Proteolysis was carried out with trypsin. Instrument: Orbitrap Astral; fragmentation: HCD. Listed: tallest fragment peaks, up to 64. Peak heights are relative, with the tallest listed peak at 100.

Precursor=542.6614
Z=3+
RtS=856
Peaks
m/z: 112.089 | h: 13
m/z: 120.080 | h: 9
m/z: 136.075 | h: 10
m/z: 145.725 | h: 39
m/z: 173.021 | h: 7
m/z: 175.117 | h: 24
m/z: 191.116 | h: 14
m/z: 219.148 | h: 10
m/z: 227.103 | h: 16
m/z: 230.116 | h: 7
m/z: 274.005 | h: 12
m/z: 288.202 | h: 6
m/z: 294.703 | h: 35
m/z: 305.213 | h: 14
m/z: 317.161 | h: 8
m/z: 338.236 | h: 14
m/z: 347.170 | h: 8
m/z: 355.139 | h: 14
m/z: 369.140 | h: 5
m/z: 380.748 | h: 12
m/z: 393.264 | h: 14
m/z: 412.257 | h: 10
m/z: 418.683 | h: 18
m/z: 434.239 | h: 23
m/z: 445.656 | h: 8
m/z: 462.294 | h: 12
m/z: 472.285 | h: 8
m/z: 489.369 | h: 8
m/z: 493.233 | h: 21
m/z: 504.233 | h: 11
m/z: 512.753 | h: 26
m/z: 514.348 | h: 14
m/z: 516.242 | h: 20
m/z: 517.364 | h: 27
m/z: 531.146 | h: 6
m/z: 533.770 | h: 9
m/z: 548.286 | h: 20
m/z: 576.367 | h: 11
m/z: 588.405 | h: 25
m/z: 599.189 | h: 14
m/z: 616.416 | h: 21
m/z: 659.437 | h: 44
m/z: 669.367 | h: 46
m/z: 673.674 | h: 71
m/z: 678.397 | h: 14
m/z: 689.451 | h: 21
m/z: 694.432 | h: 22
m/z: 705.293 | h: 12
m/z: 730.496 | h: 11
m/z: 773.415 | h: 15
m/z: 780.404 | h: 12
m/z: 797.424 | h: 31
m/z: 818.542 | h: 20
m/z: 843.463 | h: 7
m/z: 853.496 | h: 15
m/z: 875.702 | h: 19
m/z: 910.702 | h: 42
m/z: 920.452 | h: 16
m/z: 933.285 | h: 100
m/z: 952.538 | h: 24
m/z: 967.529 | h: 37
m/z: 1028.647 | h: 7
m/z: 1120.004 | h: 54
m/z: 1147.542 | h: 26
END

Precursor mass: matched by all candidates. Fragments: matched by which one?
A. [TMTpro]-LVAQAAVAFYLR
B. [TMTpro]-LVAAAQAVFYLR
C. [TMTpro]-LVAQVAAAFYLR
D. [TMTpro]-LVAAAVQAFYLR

D, [TMTpro]-LVAAAVQAFYLR. b and y ions matched to peaks: 6 for A, 7 for B, 6 for C and 9 for D.

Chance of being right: 0.99
Peak annotations: y(5) = 669.367 | b(4) = 659.437 | y(8) = 967.529 | y(6) = 797.424 | b(2) = 517.364 | b(3) = 588.405 | y(1) = 175.117 | y(3)-17 = 434.239 | tag ion = 305.213 | y(6)-17 = 780.404 | immonium Y = 136.075 | immonium F = 120.080 | a(2) = 489.369 | int QAF = 347.170 | b(8) = 1028.647 | y(2) = 288.202